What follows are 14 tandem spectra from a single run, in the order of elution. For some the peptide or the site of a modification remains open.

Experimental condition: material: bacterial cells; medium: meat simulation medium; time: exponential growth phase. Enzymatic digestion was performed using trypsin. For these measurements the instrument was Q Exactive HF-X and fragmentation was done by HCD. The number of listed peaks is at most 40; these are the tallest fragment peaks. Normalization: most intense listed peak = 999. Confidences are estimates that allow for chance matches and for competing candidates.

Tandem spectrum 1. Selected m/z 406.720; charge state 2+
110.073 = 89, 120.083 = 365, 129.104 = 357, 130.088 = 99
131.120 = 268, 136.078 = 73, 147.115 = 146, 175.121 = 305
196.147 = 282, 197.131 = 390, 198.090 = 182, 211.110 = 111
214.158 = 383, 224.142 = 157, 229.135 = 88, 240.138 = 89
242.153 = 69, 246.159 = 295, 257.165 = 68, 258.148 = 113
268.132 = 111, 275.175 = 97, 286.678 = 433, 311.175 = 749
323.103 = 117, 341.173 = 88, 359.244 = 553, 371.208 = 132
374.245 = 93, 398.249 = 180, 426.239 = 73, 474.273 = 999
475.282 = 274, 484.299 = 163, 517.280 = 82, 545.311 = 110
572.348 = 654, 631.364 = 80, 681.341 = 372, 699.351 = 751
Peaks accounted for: y(1) at 175.121; b(2) at 211.110; y(2)-NH3 at 229.135; a(3) at 240.138; y(2) at 246.159; b(3) at 268.132; y(7)-H2O 2+ at 341.173; y(3) at 359.244; y(4) at 474.273; y(5) at 545.311; y(7)-H2O at 681.341; y(7) at 699.351
Top hit: LN[-17.0265]GADIAR (more likely than not)

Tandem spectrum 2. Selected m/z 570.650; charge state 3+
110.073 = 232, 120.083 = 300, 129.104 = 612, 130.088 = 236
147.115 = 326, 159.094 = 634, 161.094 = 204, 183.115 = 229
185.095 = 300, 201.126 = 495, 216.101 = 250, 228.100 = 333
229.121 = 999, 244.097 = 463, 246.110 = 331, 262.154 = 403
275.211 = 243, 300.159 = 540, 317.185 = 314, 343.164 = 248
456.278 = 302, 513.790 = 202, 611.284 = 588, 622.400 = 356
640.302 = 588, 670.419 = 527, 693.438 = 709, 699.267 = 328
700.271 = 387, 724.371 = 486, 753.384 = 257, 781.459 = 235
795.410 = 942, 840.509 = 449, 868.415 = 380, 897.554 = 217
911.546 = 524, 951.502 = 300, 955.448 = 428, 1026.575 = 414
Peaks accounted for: imm(H) at 110.073; b(2)-H2O at 185.095
Top hit: TTAYHEAGHALVGLIR isolated at M+1 (about even) or KIKLGNSTQFMAESR (less likely)

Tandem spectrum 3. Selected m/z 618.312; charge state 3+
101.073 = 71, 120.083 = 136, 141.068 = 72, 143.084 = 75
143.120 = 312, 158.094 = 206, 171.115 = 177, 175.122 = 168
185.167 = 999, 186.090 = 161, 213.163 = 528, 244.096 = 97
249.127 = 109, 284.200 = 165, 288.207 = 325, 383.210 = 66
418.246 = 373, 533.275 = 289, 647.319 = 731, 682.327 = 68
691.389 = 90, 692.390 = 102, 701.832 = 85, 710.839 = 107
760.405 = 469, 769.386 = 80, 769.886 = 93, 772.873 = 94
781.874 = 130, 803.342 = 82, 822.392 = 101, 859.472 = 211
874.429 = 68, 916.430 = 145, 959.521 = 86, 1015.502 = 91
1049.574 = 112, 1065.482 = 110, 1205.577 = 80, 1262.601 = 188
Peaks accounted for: imm(F) at 120.083; a(2) at 158.094; y(1) at 175.122; b(2) at 186.090; y(2) at 288.207; y(13) 2+ at 769.386; y(13) 2+ iso1 at 769.886
Top hit: NAQAMADVFNRTEDIR isolated at M+2 (about even)

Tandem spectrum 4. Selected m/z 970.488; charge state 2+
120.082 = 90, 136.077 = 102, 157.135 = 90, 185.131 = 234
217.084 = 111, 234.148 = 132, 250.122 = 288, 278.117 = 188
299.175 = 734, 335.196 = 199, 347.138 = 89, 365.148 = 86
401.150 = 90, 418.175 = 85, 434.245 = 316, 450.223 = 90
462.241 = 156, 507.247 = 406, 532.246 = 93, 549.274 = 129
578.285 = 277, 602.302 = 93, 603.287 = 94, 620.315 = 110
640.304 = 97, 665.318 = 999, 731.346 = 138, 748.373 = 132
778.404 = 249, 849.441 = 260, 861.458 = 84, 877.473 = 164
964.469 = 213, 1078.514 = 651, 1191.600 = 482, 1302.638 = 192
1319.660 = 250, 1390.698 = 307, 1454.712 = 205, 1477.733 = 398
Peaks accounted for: imm(Y) at 136.077; a(2) at 157.135; b(2) at 185.131; internal DT at 217.084; y(2) at 234.148; internal NY-CO at 250.122; internal NY at 278.117; b(3) at 299.175; y(3) at 335.196; internal NYS-H2O at 347.138; internal NYS at 365.148; a(4) at 434.245; y(4) at 450.223; b(4) at 462.241; y(5) at 507.247; b(5)-NH3 at 532.246; b(5) at 549.274; y(6) at 578.285; b(6)-H2O at 602.302; b(6)-NH3 at 603.287; b(6) at 620.315; y(7) at 665.318; b(7)-NH3 at 731.346; b(7) at 748.373; y(8) at 778.404; y(9) at 849.441; b(8) at 861.458; y(10) at 964.469; y(11) at 1078.514; y(12) at 1191.600; y(13)-NH3 at 1302.638; y(13) at 1319.660; y(14) at 1390.698; y(15) at 1477.733
Top hit: LANYSAQLNDAISAGDTSK isolated at M+1 (almost certain)
Monoisotopic mass: 1937.9330 Da
Intensity explained: 92%
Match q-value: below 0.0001
Residues the ladder does not order: L1-A2, S18-K19

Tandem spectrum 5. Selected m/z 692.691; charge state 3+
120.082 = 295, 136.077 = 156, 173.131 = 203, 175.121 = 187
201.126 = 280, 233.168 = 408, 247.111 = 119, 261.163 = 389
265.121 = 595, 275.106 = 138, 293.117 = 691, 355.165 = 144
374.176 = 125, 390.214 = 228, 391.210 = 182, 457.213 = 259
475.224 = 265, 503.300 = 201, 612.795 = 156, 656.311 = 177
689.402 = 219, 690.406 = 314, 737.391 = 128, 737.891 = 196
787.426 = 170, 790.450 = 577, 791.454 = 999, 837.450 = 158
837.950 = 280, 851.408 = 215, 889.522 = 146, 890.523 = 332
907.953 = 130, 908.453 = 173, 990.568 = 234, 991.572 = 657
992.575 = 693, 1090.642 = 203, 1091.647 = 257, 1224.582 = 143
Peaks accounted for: imm(F) at 120.082; imm(Y) at 136.077; y(1) at 175.121; a(2) at 233.168; b(2) at 261.163; y(10) 2+ at 612.795; y(11) 2+ at 656.311; y(14) 2+ at 851.408; y(15) 2+ at 907.953; y(15) 2+ iso1 at 908.453; y(10) at 1224.582
Top hit: LFIYNISPADKQYMSER isolated at M+1 (highly likely)
Monoisotopic mass: 2074.0194 Da
Intensity explained: 21%
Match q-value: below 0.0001
Residues the ladder does not order: L1-F2, Y4-I6, P8-E16

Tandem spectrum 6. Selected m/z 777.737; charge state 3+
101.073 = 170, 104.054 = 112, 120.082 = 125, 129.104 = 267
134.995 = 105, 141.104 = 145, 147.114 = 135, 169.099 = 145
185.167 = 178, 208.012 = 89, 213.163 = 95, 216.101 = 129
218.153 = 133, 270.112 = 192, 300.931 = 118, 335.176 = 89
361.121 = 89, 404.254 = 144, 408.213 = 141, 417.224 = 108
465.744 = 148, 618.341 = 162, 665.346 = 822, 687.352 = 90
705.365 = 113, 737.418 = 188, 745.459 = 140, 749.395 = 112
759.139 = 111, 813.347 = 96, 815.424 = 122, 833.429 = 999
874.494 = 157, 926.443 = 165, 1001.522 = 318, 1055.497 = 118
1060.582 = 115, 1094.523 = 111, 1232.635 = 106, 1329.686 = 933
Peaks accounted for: imm(Q) at 101.073; imm(M) at 104.054; y(1)-H2O at 129.104; internal PA-CO at 141.104; y(1) at 147.114; internal PA at 169.099; internal VL-CO at 185.167; internal VL at 213.163; internal SQ at 216.101; y(2) at 218.153; internal PGD at 270.112; y(4) at 404.254; b(8)-H2O 2+ at 408.213; b(9) 2+ at 465.744; b(6) at 618.341; y(12) 2+ at 665.346; b(7)-H2O at 687.352; b(7) at 705.365; y(7) at 745.459; y(14) 2+ at 749.395; b(8)-H2O at 815.424; b(8) at 833.429; y(8) at 874.494; b(10) at 1001.522; y(9) at 1060.582; y(11) at 1232.635; y(12) at 1329.686
Top hit: KMVASTSQPAPGDWEEVLSVAK isolated at M+1 (almost certain)
Monoisotopic mass: 2329.1624 Da
Intensity explained: 81%
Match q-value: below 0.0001
Residues the ladder does not order: K1-T6, G12-D13, E16-L18, S19-V20

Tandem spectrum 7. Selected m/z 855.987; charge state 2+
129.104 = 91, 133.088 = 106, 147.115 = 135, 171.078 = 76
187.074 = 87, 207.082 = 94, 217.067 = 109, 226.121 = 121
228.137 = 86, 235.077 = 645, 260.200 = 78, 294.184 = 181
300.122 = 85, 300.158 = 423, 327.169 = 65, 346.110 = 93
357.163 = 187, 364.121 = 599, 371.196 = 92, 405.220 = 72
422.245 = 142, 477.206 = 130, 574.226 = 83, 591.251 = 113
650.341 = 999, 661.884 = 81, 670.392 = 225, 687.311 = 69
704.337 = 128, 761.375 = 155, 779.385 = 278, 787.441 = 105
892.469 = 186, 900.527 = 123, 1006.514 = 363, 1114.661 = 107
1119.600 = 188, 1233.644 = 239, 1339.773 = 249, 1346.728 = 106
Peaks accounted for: y(1)-H2O at 129.104; y(1) at 147.115; b(2) at 187.074; y(2) at 260.200; b(3) at 300.158; internal PQT at 327.169; b(4) at 371.196; y(12)-NH3 2+ at 661.884; y(12) 2+ at 670.392; y(7) at 787.441; y(8) at 900.527; y(10) at 1114.661; y(12) at 1339.773
Top hit: DAIAPQTLIQINGDIK isolated at M+1 (almost certain)
Monoisotopic mass: 1708.9359 Da
Intensity explained: 25%
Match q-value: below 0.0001
Residues the ladder does not order: D1-A2, P5-Q6, T7-L8, Q10-D14

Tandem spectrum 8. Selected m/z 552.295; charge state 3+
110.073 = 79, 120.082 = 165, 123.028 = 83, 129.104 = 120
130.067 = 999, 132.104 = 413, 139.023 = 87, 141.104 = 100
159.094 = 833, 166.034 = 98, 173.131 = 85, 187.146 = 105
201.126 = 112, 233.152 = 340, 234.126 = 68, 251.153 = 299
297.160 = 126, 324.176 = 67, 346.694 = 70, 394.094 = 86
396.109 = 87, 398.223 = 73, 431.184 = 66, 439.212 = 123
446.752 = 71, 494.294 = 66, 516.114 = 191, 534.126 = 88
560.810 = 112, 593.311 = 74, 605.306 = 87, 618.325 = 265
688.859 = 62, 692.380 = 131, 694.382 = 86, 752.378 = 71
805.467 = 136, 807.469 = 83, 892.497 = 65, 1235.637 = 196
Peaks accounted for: imm(H) at 110.073; y(1) at 132.104; imm(W) at 159.094; internal LS-CO at 173.131; internal LS at 201.126; y(2) at 233.152; b(5) 2+ at 297.160; b(6) 2+ at 346.694; internal SLDD at 431.184; b(8) 2+ at 446.752; b(9)-H2O 2+ at 494.294; b(10) 2+ at 560.810; b(5) at 593.311; b(11) 2+ at 618.325; b(6) at 692.380; b(7) at 805.467; b(8) at 892.497; b(11) at 1235.637
Top hit: KPTHEVLSLDDWTI isolated at M+1 (almost certain)
Monoisotopic mass: 1652.8410 Da
Intensity explained: 50%
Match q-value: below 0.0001
Residues the ladder does not order: K1-E5, L9-D10

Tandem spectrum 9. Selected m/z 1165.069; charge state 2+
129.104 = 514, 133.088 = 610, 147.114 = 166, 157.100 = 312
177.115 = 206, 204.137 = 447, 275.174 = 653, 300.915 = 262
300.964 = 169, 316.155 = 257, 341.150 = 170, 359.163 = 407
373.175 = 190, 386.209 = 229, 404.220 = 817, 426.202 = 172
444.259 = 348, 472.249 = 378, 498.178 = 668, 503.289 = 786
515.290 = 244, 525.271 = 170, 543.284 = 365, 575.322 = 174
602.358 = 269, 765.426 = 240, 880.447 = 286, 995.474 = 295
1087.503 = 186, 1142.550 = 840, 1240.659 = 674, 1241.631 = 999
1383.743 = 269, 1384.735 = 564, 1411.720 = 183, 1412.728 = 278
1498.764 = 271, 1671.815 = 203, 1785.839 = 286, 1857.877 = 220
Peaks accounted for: a(2) at 129.104; y(1) at 147.114; b(2) at 157.100; y(2) at 204.137; y(3) at 275.174; internal SDL at 316.155; b(4)-H2O at 341.150; b(4) at 359.163; internal DSGI at 373.175; y(4)-H2O at 386.209; y(4) at 404.220; b(5) at 472.249; y(5) at 503.289; a(6) at 515.290; b(6)-H2O at 525.271; b(6) at 543.284; y(6) at 602.358; y(7) at 765.426; y(8) at 880.447; y(9) at 995.474; b(12) at 1087.503; y(10) at 1142.550; y(11) at 1241.631; y(13) at 1411.720; y(13) iso1 at 1412.728; y(14) at 1498.764; y(17) at 1785.839
Top hit: GVSDLAN[+0.9840]GDSGIVFDDYVVEAGK isolated at M+1 (highly likely)
Monoisotopic mass: 2327.0805 Da
Intensity explained: 69%
Residues the ladder does not order: G1-V2, S3-D4, N7-D9, G11-I12

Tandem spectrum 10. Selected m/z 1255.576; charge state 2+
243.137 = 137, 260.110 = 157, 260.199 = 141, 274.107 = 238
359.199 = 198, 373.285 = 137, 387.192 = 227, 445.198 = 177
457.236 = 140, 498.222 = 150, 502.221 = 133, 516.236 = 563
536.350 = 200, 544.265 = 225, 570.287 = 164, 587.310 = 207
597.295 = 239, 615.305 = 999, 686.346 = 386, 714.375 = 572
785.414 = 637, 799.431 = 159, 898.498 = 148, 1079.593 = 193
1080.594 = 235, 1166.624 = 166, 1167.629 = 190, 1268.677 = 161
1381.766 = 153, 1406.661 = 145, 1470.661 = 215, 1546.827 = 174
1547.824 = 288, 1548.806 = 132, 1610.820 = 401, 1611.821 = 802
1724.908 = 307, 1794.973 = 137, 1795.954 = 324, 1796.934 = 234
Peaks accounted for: none made
Top hit: unidentified

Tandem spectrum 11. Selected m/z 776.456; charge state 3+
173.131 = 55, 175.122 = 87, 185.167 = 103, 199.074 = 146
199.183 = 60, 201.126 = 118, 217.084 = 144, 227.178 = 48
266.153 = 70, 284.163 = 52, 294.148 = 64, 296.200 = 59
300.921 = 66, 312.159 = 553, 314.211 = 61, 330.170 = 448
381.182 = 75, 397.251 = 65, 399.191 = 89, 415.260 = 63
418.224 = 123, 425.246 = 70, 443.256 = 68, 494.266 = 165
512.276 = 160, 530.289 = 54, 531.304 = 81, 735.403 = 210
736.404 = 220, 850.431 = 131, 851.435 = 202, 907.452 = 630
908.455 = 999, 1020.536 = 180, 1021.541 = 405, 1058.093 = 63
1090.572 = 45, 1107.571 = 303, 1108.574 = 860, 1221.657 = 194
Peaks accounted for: y(1) at 175.122; a(2) at 185.167; y(21) 2+ at 1058.093
Top hit: VLN[+0.9840]GLGIAIISTSVGVITDKEAR (less likely)

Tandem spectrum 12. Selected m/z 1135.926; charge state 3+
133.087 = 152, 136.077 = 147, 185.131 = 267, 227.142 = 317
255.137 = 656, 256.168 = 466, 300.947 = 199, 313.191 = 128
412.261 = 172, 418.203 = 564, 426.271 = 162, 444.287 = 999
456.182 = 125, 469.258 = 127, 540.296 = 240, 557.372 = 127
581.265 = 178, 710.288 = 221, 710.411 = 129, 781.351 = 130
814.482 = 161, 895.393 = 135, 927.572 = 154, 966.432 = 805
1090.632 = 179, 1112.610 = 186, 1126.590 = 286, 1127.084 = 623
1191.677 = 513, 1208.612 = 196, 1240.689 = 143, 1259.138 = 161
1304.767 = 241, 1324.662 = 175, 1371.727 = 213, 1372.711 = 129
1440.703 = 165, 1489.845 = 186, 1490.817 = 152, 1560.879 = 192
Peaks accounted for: imm(Y) at 136.077; b(2) at 185.131; b(3) at 256.168; b(5) at 426.271; y(5) at 469.258; y(6) at 540.296; y(8) at 710.411; y(12) at 1112.610; y(22) 2+ at 1127.084; y(23) 2+ at 1208.612; y(13) at 1240.689; y(24) 2+ at 1259.138; y(25) 2+ at 1324.662; y(14) at 1371.727; y(27) 2+ at 1440.703
Top hit: ALALGVTMMTYPDAVQ[+0.9840]EQIMQTTSIAVAGAHGK isolated at M+1 (about even) or ALALGVTMMTYPDAVQEQ[+0.9840]IMQTTSIAVAGAHGK isolated at M+1 (about even)

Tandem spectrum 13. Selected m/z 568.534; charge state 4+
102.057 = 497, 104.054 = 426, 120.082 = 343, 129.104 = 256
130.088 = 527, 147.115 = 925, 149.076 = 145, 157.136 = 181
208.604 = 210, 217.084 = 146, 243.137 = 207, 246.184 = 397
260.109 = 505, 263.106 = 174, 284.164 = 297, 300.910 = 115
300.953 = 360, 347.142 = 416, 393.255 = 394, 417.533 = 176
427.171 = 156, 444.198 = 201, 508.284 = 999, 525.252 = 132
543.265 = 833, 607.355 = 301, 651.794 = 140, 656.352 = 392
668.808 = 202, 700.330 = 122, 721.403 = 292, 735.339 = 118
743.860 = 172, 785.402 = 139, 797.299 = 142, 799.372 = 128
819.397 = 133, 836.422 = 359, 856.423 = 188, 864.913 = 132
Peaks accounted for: imm(E) at 102.057; imm(M) at 104.054; imm(F) at 120.082; y(1)-H2O at 129.104; y(1)-NH3 at 130.088; y(1) at 147.115; internal LE at 243.137; y(2) at 246.184; b(2) at 260.109; internal DF at 263.106; internal SPV at 284.164; b(3) at 347.142; y(3) at 393.255; b(4)-NH3 at 427.171; b(4) at 444.198; y(4) at 508.284; b(5)-H2O at 525.252; b(5) at 543.265; y(5) at 607.355; y(11) 2+ at 651.794; b(6) at 656.352; y(6) at 721.403; y(13)-NH3 2+ at 735.339; y(13) 2+ at 743.860; b(7) at 785.402; y(14)-H2O 2+ at 799.372; y(7)-NH3 at 819.397; y(7) at 836.422; b(8) at 856.423; y(15) 2+ at 864.913
Top hit: MQSPVLEALSEEVDNVDFVK + a sodium ion in place of a proton (+21.982 Da) (site open) (highly likely)

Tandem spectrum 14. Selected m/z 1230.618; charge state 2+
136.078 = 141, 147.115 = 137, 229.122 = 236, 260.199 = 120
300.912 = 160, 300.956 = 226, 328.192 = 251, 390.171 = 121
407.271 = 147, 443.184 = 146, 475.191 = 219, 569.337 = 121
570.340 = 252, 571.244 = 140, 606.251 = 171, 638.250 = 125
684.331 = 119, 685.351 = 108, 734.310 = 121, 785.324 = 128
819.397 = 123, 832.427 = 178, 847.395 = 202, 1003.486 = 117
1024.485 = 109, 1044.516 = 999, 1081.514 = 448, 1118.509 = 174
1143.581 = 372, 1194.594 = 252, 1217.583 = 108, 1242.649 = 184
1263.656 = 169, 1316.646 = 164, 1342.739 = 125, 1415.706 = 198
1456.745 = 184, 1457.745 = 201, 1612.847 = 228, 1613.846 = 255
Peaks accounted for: imm(Y) at 136.078; y(1) at 147.115; y(2) at 260.199; b(3) at 390.171; y(3) at 407.271; internal PETD at 443.184; internal PDFD at 475.191; y(4) at 570.340; internal PETDQ at 571.244; b(5) at 606.251; internal PDFDY at 638.250; internal PETDQL at 684.331; y(5) at 685.351; b(6) at 734.310; internal PDFDYF at 785.324; a(7) at 819.397; y(6) at 832.427; b(7) at 847.395; b(9) at 1003.486; y(8) at 1044.516; b(10) at 1118.509; y(9) at 1143.581; b(11) at 1217.583; y(10) at 1242.649; b(12) at 1316.646; b(13) at 1415.706; y(12) at 1456.745; y(12) iso1 at 1457.745; y(14) at 1612.847; y(14) iso1 at 1613.846
Top hit: YPETDQLGVDVVVPDFDYFIK isolated at M+1 (almost certain)
Monoisotopic mass: 2458.1944 Da
Intensity explained: 74%
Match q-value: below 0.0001
Residues the ladder does not order: Y1-E3, T4-D5, G8-V9, P14-D15